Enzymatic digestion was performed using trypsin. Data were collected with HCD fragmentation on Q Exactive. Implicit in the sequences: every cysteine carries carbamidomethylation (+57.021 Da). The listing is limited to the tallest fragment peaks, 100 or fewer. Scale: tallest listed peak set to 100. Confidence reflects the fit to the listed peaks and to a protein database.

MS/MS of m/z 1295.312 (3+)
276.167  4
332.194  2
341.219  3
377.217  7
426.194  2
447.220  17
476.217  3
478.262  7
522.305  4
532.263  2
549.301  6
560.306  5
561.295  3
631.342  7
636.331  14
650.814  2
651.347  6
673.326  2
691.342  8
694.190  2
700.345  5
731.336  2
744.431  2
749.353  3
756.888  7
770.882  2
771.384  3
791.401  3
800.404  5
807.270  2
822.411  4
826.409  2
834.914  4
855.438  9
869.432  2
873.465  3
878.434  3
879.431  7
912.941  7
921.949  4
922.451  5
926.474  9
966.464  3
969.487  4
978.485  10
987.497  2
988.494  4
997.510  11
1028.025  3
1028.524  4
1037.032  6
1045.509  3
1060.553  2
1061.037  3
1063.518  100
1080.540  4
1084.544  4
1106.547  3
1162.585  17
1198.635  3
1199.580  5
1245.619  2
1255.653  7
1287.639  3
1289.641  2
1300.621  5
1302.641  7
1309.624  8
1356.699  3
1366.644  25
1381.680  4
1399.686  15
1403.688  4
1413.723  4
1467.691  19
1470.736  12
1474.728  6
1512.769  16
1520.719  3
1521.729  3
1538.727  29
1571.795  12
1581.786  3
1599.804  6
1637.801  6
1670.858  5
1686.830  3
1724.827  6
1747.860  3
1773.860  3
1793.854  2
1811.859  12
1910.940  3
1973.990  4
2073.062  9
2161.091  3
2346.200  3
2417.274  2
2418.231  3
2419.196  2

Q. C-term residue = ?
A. R = arginine.

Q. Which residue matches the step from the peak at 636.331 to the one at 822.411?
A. A gap of 186.080 fits tryptophan (W), residue mass 186.079.

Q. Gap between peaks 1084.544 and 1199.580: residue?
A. The spacing of 115.036 matches aspartate (D), whose residue mass is 115.027.

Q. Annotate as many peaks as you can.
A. 276.17 y2+, 377.22 y3+, 478.26 y4+, 549.30 y5+, 636.33 y6+, 822.41 y7+, 879.43 y8+, 966.46 y9+, 1063.52 y10+, 532.26 y10++, 1162.59 y11+, 1309.62 y12+, 1366.64 y13+, 1467.69 y14+, 1538.73 y15+, 1637.80 y16+, 1724.83 y17+, 1811.86 y18+, 1910.94 y19+, 522.31 b5+, 651.35 b6+, 855.44 b8+, 926.47 b9+, 997.51 b10+, 1084.54 b11+, 1199.58 b12+, 1300.62 b13+, 650.81 b13++, 1399.69 b14+, 700.35 b14++, 1512.77 b15+, 756.89 b15++, 1599.80 b16+, 800.40 b16++, 1686.83 b17+, 1773.86 b18+, 1973.99 b20+, 987.50 b20++, 2073.06 b21+, 1037.03 b21++, 1080.54 b22++, 2346.20 b24+, 1045.51 y10-H2O+, 1245.62 y12-CH4SO+, 1302.64 y13-CH4SO+, 1403.69 y14-CH4SO+, 1474.73 y15-CH4SO+, 1520.72 y15-H2O+, 1747.86 y18-CH4SO+, 1793.85 y18-H2O+, 1381.68 b14-H2O+, 691.34 b14-H2O++, 1581.79 b16-H2O+, 791.40 b16-H2O++, 834.91 b17-H2O++, 878.43 b18-H2O++, 921.95 b19-H2O++, 978.49 b20-H2O++, 1028.03 b21-H2O++, 1289.64 precursor-NH3+++, 922.45 b19-H2O++ isotope, 1028.52 b21-H2O++ isotope, 1521.73 y15-H2O+ isotope

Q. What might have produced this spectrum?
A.
1) HLSLAEGFAASDTVLSSSSLVSSVATGM(ox)VPSGWSATTTR [confident, 99%]

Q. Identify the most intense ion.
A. Peak m/z 1063.518 -> y10+: the last 10 residues (PSGWSATTTR), charge 1+.